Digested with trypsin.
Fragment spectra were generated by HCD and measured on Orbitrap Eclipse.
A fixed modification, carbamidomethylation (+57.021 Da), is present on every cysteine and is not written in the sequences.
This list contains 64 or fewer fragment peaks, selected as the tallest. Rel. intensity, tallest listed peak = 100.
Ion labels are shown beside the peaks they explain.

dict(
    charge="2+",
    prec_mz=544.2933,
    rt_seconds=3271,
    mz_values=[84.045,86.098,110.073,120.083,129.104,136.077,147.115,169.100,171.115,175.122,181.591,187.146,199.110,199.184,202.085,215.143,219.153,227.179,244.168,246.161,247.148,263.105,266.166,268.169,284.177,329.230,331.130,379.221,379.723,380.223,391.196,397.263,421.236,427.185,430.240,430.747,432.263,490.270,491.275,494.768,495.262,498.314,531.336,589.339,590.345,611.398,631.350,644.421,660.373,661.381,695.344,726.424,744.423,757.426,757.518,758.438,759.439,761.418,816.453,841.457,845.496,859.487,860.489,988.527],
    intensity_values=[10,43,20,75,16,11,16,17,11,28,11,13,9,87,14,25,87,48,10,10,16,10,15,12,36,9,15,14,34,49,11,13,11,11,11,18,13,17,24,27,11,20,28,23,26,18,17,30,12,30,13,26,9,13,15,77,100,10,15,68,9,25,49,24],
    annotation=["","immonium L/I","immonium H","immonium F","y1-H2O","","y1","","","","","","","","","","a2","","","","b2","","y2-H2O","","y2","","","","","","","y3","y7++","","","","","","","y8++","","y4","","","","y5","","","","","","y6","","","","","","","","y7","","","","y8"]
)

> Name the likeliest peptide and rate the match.
1. VFDDLTLHK | 99%

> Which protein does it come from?
Keratin, type I cytoskeletal 20 (KRT20, P35900), residues 179 to 187.